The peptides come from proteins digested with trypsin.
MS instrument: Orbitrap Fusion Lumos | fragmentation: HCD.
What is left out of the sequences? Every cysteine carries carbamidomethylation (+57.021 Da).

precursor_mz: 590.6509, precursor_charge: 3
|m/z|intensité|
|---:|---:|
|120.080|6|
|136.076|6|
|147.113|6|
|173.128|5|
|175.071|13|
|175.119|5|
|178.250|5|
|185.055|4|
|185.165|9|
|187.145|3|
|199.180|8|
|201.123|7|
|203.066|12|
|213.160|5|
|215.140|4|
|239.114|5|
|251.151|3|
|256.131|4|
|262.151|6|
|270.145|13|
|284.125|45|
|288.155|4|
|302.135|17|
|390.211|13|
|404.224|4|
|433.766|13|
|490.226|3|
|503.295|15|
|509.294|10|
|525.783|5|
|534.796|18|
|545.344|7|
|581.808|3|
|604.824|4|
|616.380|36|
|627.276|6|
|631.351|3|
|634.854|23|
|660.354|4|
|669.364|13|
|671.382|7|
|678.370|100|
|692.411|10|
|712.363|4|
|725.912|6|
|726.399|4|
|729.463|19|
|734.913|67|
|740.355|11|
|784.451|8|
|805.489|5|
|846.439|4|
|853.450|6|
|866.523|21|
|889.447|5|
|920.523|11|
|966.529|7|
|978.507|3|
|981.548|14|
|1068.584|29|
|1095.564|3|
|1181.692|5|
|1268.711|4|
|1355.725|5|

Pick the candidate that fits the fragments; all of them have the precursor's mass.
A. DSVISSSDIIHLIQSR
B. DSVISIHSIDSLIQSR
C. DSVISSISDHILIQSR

C
Matched b and y ions: 15 for A, 13 for B and 19 for C.

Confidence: almost certain, 99%
Annotation: y1 (175.12); y2 (262.15); y3 (390.21); y4 (503.30); y5 (616.38); y6 (729.46); y7 (866.52); y7(2+) (433.77); y8 (981.55); y9 (1068.58); y9(2+) (534.80); y11 (1268.71); y11(2+) (634.85); y12 (1355.73); y12(2+) (678.37); y13(2+) (734.91); y14(2+) (784.45); b2 (203.07); b3 (302.14); y12-H2O(2+) (669.36); y13-H2O(2+) (725.91); y13-NH3(2+) (726.40); b2-H2O (185.06); b3-H2O (284.13); a2 (175.07); int(IS-CO) (173.13); int(VI-CO) (185.17); int(IS) (201.12); int(VI) (213.16); int(HI) (251.15); int(ISS-H2O) (270.15); int(ISS) (288.16)